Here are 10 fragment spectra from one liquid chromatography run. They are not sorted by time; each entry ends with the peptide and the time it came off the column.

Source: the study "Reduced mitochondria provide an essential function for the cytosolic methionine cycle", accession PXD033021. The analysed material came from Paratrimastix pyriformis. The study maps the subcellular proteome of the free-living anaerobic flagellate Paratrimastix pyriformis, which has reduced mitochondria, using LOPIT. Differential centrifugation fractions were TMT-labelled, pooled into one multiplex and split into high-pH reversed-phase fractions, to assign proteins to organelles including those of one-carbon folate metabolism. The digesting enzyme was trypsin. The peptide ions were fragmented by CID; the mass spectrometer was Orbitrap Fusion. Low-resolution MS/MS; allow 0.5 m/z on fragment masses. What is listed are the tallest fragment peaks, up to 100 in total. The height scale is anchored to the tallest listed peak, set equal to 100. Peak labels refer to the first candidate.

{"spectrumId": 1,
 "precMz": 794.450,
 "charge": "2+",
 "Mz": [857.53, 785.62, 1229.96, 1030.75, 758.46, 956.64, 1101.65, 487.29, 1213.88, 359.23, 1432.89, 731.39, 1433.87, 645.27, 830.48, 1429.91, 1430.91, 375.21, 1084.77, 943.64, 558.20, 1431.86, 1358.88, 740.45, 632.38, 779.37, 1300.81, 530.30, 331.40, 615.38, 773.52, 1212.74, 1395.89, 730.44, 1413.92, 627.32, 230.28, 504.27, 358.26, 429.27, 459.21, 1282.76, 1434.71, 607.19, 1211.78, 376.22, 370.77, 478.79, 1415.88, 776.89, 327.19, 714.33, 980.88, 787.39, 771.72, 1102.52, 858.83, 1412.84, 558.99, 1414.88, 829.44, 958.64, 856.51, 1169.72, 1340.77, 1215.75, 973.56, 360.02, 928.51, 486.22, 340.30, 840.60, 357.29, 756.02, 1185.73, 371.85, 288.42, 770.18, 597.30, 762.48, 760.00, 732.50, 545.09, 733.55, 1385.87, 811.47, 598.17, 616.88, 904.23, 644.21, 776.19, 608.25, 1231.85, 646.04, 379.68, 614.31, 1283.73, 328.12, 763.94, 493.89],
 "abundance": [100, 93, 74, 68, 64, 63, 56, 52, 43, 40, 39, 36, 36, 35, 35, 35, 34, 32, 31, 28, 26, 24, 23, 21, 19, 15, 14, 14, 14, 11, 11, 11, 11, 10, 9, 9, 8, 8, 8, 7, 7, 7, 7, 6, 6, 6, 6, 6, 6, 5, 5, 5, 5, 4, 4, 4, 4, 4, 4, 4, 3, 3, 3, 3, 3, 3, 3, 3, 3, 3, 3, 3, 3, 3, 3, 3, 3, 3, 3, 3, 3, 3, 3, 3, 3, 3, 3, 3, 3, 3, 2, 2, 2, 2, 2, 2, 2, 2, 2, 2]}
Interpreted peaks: 375.21 = y3 +SLR | 504.27 = y4 +E | 632.38 = y5 +Q | 731.39 = y6 +V | 830.48 = y7 +V | 943.64 = y8 +L | 1030.75 = y9 +S | 1101.65 = y10 +A | 359.23 = b1 +[TMT6plex]-E | 487.29 = b2 +Q | 558.20 = b3 +A | 645.27 = b4 +S | 758.46 = b5 +L | 857.53 = b6 +V | 956.64 = b7 +V | 1084.77 = b8 +Q | 1300.81 = b10 +ES | 1413.92 = b11 +L | 358.26 = y3-NH3 | 486.22 = y4-H2O | 614.31 = y5-H2O | 714.33 = y6-NH3 | 1211.78 = y11-H2O | 1212.74 = y11-NH3 | 627.32 = b4-H2O | 740.45 = b5-H2O | 1282.76 = b10-H2O | 1395.89 = b11-H2O | 530.30 = a3 | 730.44 = a5 | 1185.73 = a9 | 615.38 = y5-NH3 or y11²⁺ | 785.62 = p-H2O²⁺ | 376.22 = y3 M+1 | 732.50 = y6 M+1 | 1102.52 = y10 M+1 | 1414.88 = b11 M+1
Possible peptides: {"[TMT6plex]-EQASLVVQESLR": "99%"}
Elution time: 88.0 minutes

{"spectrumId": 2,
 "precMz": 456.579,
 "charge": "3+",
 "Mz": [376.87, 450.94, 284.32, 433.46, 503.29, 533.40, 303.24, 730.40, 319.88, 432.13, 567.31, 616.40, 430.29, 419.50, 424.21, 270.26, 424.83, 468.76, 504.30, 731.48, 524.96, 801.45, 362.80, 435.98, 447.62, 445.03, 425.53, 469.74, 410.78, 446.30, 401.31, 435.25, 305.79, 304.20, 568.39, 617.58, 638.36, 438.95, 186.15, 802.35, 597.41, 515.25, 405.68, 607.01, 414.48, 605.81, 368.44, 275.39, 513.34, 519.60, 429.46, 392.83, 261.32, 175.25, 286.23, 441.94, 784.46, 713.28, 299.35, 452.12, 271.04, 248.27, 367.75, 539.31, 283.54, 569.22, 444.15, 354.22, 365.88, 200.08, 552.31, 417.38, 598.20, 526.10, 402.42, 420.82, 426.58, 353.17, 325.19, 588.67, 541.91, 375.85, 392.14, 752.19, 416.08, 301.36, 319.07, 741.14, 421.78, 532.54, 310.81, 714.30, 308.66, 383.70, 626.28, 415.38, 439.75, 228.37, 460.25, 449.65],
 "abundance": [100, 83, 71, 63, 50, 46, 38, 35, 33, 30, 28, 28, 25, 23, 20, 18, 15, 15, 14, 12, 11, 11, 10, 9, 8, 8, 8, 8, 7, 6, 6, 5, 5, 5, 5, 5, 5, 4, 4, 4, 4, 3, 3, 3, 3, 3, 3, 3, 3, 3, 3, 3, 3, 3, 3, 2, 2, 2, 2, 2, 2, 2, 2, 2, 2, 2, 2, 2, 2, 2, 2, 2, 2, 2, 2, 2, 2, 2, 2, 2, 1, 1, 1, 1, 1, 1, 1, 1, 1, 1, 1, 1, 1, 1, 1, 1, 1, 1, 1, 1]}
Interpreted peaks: 175.25 = y1 +R | 303.24 = y2 +Q | 432.13 = y3 +E | 503.29 = y4 +A | 616.40 = y5 +L | 730.40 = y6 +N | 801.45 = y7 +A | 401.31 = y7²⁺ | 430.29 = b2 +[TMT6plex]-AE | 567.31 = b3 +H | 284.32 = b3²⁺ | 638.36 = b4 +A | 319.88 = b4²⁺ | 376.87 = b5²⁺ +N | 433.46 = b6²⁺ +L | 468.76 = b7²⁺ +A | 533.40 = b8²⁺ +E | 597.41 = b9²⁺ +Q | 286.23 = y2-NH3 | 424.21 = b6-H2O²⁺ | 450.94 = p-H2O³⁺ | 504.30 = y4 M+1 | 568.39 = b3 M+1 | 617.58 = y5 M+1 | 731.48 = y6 M+1 | 802.35 = y7 M+1
Possible peptides: {"[TMT6plex]-AEHANLAEQR": "99%"}
Elution time: 33.4 minutes

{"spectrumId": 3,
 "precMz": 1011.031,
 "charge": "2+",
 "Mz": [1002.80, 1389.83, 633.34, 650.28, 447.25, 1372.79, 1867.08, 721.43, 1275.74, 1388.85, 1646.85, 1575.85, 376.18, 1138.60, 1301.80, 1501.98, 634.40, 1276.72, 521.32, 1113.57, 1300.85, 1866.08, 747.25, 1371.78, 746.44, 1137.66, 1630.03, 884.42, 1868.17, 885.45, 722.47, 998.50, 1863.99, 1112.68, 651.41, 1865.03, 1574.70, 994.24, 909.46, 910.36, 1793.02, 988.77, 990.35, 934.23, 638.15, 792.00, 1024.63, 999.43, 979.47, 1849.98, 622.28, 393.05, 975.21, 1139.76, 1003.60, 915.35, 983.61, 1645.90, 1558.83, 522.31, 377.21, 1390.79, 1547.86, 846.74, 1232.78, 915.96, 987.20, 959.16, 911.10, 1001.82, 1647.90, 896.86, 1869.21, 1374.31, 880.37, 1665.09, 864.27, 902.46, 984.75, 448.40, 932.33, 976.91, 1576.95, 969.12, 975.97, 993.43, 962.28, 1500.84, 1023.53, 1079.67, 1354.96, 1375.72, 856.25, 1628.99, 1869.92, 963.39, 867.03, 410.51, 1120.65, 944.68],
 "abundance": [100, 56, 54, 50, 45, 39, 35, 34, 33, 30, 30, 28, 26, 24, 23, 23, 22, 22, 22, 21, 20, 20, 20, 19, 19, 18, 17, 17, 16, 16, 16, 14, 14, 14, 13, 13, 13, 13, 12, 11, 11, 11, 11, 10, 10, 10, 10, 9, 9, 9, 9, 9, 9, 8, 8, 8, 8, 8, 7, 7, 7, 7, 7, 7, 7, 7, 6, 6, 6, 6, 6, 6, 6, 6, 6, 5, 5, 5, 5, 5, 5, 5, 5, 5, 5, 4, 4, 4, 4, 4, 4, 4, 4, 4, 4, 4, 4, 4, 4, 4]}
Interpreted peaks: 376.18 = y1 +K[TMT6plex] | 447.25 = y2 +A | 633.34 = y3 +W | 746.44 = y4 +L | 909.46 = y5 +Y | 1023.53 = y6 +N | 1137.66 = y7 +N | 1300.85 = y8 +Y | 1371.78 = y9 +A | 1500.84 = y10 +E | 393.05 = b1 +[TMT6plex]-Y | 521.32 = b2 +Q | 650.28 = b3 +E | 721.43 = b4 +A | 884.42 = b5 +Y | 998.50 = b6 +N | 1112.68 = b7 +N | 1275.74 = b8 +Y | 1388.85 = b9 +L | 1574.70 = b10 +W | 1645.90 = b11 +A | 1120.65 = y7-NH3 | 622.28 = a3 | 377.21 = y1 M+1 | 448.40 = y2 M+1 | 522.31 = b2 M+1 | 634.40 = y3 M+1 | 651.41 = b3 M+1 | 722.47 = b4 M+1 | 999.43 = b6 M+1 | 1276.72 = b8 M+1
Possible peptides: {"[TMT6plex]-YQEAYNNYLWAK[TMT6plex]": "99%"}
Elution time: 111.7 minutes

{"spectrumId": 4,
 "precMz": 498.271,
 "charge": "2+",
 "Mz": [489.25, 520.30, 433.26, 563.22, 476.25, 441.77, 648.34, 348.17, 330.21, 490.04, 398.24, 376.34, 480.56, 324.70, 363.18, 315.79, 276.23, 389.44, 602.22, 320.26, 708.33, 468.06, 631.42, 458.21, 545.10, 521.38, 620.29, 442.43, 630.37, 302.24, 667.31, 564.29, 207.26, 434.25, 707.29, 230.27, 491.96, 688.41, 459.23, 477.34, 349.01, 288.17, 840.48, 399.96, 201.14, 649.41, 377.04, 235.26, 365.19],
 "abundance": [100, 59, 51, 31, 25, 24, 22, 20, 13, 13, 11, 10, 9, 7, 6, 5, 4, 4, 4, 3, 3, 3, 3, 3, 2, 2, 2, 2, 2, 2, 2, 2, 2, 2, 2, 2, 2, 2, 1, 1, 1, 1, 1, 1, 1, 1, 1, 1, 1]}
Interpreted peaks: 376.34 = y1 +K[TMT6plex] | 433.26 = y2 +G | 520.30 = y3 +S | 648.34 = y4 +Q | 324.70 = y4²⁺ | 398.24 = y5²⁺ +F | 441.77 = y6²⁺ +S | 348.17 = b3 +[Acetyl]-ASF | 476.25 = b4 +Q | 563.22 = b5 +S | 620.29 = b6 +G | 630.37 = y4-H2O | 631.42 = y4-NH3 | 315.79 = y4-H2O²⁺ | 330.21 = b3-H2O | 458.21 = b4-H2O | 545.10 = b5-H2O | 602.22 = b6-H2O | 320.26 = a3 | 489.25 = p-H2O²⁺ | 434.25 = y2 M+1 | 477.34 = b4 M+1 | 521.38 = y3 M+1 | 564.29 = b5 M+1 | 649.41 = y4 M+1
Possible peptides: {"[Acetyl]-ASFQSGK[TMT6plex]": "99%"}
Elution time: 68.0 minutes

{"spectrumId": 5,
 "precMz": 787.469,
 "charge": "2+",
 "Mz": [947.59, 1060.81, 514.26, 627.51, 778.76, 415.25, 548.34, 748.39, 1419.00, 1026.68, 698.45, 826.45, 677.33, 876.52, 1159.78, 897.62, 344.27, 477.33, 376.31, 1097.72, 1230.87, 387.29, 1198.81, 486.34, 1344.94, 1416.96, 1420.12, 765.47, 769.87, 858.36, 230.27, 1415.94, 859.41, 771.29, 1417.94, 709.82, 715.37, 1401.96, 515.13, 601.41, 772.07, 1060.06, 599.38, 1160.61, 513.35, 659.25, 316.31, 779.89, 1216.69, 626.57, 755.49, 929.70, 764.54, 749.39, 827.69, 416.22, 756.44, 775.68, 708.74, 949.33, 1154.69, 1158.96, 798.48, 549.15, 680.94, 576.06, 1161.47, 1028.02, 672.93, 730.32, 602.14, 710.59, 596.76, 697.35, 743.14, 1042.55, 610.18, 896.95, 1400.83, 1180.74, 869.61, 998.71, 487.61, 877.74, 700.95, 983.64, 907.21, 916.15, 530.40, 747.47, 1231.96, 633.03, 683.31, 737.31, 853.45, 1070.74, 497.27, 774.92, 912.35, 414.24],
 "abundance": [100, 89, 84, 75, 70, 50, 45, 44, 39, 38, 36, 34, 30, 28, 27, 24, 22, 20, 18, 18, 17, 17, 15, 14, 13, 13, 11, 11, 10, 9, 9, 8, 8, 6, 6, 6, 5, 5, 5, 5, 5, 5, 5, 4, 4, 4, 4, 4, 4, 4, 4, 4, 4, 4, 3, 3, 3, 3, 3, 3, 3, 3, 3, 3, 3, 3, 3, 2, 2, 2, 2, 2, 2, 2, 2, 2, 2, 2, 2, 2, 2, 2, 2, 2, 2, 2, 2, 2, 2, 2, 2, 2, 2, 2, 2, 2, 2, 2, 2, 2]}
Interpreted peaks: 376.31 = y1 +K[TMT6plex] | 477.33 = y2 +T | 548.34 = y3 +A | 677.33 = y4 +E | 748.39 = y5 +A | 876.52 = y6 +Q | 947.59 = y7 +A | 1060.81 = y8 +I | 1159.78 = y9 +V | 1230.87 = y10 +A | 344.27 = b1 +[TMT6plex]-N | 415.25 = b2 +A | 514.26 = b3 +V | 627.51 = b4 +I | 698.45 = b5 +A | 826.45 = b6 +Q | 897.62 = b7 +A | 1026.68 = b8 +E | 1097.72 = b9 +A | 1198.81 = b10 +T | 929.70 = y7-H2O | 1042.55 = y8-H2O | 316.31 = a1 | 387.29 = a2 | 486.34 = a3 | 599.38 = a4 | 778.76 = p-H2O²⁺ | 416.22 = b2 M+1 | 515.13 = b3 M+1 | 549.15 = y3 M+1 | 749.39 = y5 M+1 | 1160.61 = y9 M+1 | 1231.96 = y10 M+1
Possible peptides: {"[TMT6plex]-NAVIAQAEATK[TMT6plex]": "99%"}
Elution time: 77.2 minutes

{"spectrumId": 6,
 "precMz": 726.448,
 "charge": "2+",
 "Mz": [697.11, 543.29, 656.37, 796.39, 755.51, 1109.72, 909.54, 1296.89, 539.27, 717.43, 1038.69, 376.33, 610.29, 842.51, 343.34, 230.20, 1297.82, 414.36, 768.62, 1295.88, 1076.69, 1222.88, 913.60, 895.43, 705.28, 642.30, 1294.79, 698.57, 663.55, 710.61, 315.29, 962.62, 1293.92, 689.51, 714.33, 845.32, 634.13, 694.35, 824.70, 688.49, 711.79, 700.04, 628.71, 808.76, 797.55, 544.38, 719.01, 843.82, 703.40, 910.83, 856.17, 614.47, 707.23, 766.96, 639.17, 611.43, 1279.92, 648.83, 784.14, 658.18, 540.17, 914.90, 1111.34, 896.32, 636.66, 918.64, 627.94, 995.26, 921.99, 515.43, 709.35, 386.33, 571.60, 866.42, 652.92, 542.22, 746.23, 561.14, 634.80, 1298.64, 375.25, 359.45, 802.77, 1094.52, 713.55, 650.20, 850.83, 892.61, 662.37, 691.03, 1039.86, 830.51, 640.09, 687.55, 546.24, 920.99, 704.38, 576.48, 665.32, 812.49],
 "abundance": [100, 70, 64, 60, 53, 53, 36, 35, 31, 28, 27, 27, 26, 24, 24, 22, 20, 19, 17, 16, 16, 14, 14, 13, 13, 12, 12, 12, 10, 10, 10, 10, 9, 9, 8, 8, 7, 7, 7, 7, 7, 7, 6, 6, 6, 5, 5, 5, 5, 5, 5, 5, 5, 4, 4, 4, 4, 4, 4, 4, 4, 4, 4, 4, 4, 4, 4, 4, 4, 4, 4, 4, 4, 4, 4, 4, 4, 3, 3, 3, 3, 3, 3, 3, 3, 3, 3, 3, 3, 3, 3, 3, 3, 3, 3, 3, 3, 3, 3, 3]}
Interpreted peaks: 376.33 = y1 +K[TMT6plex] | 539.27 = y2 +Y | 610.29 = y3 +A | 697.11 = y4 +S | 796.39 = y5 +V | 909.54 = y6 +I | 1038.69 = y7 +E | 1109.72 = y8 +A | 343.34 = b1 +[TMT6plex]-L | 414.36 = b2 +A | 543.29 = b3 +E | 656.37 = b4 +I | 755.51 = b5 +V | 842.51 = b6 +S | 913.60 = b7 +A | 1076.69 = b8 +Y | 892.61 = y6-NH3 | 895.43 = b7-H2O | 315.29 = a1 | 386.33 = a2 | 515.43 = a3 | 717.43 = p-H2O²⁺ | 540.17 = y2 M+1 | 544.38 = b3 M+1 | 611.43 = y3 M+1 | 797.55 = y5 M+1 | 896.32 = b7-H2O M+1 | 1039.86 = y7 M+1
Possible peptides: {"[TMT6plex]-LAEIVSAYK[TMT6plex]": "99%"}
Elution time: 115.9 minutes

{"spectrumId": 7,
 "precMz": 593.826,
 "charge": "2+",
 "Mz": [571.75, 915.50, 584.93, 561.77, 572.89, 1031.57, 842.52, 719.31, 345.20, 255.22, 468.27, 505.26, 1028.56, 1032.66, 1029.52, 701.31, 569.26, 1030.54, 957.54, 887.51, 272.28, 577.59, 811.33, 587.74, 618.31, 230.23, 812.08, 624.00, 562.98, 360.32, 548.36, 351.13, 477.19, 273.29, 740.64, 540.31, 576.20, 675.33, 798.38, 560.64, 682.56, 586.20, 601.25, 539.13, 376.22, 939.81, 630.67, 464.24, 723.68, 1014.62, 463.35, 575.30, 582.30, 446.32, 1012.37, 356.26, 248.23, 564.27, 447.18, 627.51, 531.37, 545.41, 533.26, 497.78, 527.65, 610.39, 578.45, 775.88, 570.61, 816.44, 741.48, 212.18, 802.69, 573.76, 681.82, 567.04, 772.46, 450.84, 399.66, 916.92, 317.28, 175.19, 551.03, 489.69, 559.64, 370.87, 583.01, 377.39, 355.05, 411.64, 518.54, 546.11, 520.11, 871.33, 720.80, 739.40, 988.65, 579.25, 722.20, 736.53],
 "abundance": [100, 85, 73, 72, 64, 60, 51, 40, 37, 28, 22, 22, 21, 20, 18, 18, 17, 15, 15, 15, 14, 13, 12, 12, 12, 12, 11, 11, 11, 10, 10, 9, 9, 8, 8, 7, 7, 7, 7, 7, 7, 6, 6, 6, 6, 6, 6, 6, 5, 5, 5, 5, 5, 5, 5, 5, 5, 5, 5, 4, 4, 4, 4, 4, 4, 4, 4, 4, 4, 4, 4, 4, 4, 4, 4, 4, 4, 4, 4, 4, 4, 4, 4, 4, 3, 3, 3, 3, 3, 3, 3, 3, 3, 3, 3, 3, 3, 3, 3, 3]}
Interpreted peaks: 175.19 = y1 +R | 272.28 = y2 +P | 468.27 = y4 +PV | 569.26 = y5 +T | 842.52 = y7 +C[Carbamidomethyl]I | 345.20 = b1 +[TMT6plex]-D | 505.26 = b2 +C[Carbamidomethyl] | 618.31 = b3 +I | 719.31 = b4 +T | 816.44 = b5 +P | 915.50 = b6 +V | 255.22 = y2-NH3 | 701.31 = b4-H2O | 798.38 = b5-H2O | 317.28 = a1 | 477.19 = a2 | 887.51 = a6 | 584.93 = p-H2O²⁺
Possible peptides: {"[TMT6plex]-DC[Carbamidomethyl]ITPVPR": "99%"}
Elution time: 65.0 minutes

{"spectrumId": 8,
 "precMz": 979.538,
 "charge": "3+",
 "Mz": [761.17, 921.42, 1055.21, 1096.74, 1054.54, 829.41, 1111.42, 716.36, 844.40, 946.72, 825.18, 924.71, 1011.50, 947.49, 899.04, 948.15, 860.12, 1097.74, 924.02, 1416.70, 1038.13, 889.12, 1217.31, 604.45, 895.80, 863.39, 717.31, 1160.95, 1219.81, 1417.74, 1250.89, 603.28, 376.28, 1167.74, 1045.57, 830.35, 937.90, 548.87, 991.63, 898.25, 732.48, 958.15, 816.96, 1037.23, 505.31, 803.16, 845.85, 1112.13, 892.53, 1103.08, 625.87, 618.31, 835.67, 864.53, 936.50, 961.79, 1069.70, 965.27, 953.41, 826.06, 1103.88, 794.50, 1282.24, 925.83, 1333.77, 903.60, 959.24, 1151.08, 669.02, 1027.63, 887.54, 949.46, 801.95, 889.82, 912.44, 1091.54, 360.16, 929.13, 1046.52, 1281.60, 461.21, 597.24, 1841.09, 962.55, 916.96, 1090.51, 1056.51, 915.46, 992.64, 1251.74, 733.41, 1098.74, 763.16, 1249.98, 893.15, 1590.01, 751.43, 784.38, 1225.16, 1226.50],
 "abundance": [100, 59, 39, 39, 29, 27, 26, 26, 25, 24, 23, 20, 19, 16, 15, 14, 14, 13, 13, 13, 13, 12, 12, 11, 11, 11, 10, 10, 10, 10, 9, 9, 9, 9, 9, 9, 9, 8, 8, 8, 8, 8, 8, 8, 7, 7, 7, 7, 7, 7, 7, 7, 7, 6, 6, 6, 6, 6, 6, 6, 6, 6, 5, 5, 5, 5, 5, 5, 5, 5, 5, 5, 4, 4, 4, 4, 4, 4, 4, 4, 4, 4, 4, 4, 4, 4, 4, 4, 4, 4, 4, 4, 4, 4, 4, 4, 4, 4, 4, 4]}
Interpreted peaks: 376.28 = y1 +K[TMT6plex] | 505.31 = y2 +E | 618.31 = y3 +L | 732.48 = y4 +N | 863.39 = y5 +M | 991.63 = y6 +Q | 1090.51 = y7 +V | 1219.81 = y8 +E | 1590.01 = y11 +PC[Carbamidomethyl]I | 844.40 = y12²⁺ +P | 1841.09 = y14 +PG | 921.42 = y14²⁺ | 949.46 = b4 | 1096.74 = b5 +F | 548.87 = b5²⁺ | 1250.89 = b7 +PG | 625.87 = b7²⁺ | 803.16 = b10²⁺ +PPC[Carbamidomethyl] | 924.02 = b12²⁺ +IE | 1103.08 = b15²⁺ +VQM | 716.36 = b2-H2O | 717.31 = b2-H2O M+1 | 733.41 = y4 M+1 | 864.53 = y5 M+1 | 992.64 = y6 M+1 | 1097.74 = b5 M+1 | 1251.74 = b7 M+1
Possible peptides: {"[TMT6plex]-K[TMT6plex]FNTFPGPPC[Carbamidomethyl]IEVQMNLEK[TMT6plex]": "99%"}
Elution time: 126.0 minutes

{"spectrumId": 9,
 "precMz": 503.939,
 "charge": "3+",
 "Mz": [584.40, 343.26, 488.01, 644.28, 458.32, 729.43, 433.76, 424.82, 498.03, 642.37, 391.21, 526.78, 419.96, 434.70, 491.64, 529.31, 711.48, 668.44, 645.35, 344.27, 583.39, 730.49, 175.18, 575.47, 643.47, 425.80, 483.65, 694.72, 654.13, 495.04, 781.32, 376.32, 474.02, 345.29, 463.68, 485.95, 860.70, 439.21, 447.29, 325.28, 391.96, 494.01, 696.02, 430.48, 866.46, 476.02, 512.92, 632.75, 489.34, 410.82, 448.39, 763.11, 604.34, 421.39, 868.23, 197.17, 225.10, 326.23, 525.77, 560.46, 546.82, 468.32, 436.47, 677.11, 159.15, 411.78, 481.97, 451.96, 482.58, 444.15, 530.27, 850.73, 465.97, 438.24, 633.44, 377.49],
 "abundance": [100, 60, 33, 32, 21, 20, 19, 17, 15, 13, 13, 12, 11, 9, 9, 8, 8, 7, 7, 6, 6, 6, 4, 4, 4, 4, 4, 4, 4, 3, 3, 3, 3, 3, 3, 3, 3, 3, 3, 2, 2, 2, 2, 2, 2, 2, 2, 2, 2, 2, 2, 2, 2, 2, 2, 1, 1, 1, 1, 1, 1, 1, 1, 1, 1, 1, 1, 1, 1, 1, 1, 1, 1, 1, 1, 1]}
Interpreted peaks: 175.18 = y1 +R | 343.26 = y3 +PA | 644.28 = y5 +WD | 781.32 = y6 +H | 391.21 = y6²⁺ | 491.64 = y8²⁺ +LS | 583.39 = y10²⁺ +LA | 529.31 = b3 +[TMT6plex]-DLA | 642.37 = b4 +L | 729.43 = b5 +S | 433.76 = b6²⁺ +H | 584.40 = b8²⁺ +WD | 668.44 = b10²⁺ +PA | 325.28 = y3-H2O | 711.48 = b5-H2O | 424.82 = b6-H2O²⁺ | 458.32 = b2 or y4 | 526.78 = y9²⁺ or b7²⁺ | 498.03 = p-H2O³⁺ | 530.27 = b3 M+1 | 643.47 = b4 M+1 | 645.35 = y5 M+1 | 730.49 = b5 M+1
Possible peptides: {"[TMT6plex]-DLALSHWDPAR": "99%"}
Elution time: 87.7 minutes

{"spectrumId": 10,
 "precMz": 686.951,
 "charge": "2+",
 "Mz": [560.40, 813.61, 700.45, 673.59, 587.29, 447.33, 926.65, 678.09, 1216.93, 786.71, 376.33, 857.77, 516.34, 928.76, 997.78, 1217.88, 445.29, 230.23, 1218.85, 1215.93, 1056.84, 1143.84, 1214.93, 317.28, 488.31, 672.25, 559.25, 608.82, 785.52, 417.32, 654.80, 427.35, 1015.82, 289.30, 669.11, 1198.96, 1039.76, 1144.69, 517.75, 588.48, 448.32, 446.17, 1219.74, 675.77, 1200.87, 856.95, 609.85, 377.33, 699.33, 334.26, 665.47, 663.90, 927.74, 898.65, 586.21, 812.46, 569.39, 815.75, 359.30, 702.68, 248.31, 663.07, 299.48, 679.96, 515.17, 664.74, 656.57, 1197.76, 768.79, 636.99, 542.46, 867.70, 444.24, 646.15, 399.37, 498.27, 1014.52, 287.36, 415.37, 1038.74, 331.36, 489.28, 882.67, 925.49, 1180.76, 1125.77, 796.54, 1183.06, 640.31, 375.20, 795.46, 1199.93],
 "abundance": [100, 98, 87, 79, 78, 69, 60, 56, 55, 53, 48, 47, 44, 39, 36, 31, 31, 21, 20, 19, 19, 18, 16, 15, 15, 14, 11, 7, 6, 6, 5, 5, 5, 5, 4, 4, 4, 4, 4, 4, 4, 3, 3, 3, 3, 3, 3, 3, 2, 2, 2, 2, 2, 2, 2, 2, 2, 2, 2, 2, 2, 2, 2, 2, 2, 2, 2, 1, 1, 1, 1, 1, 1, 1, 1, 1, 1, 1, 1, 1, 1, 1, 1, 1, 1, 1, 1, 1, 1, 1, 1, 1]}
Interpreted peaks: 376.33 = y1 +K[TMT6plex] | 447.33 = y2 +A | 560.40 = y3 +L | 673.59 = y4 +I | 786.71 = y5 +L | 857.77 = y6 +A | 928.76 = y7 +A | 1056.84 = y8 +Q | 317.28 = b1 +[TMT6plex]-S | 445.29 = b2 +Q | 516.34 = b3 +A | 587.29 = b4 +A | 700.45 = b5 +L | 813.61 = b6 +I | 926.65 = b7 +L | 997.78 = b8 +A | 1039.76 = y8-NH3 | 427.35 = b2-H2O | 569.39 = b4-H2O | 289.30 = a1 | 417.32 = a2 | 488.31 = a3 | 785.52 = a6 | 898.65 = a7 | 678.09 = p-H2O²⁺ | 377.33 = y1 M+1 | 446.17 = b2 M+1 | 448.32 = y2 M+1 | 588.48 = b4 M+1 | 927.74 = b7 M+1
Possible peptides: {"[TMT6plex]-SQAALILAK[TMT6plex]": "99%"}
Elution time: 95.5 minutes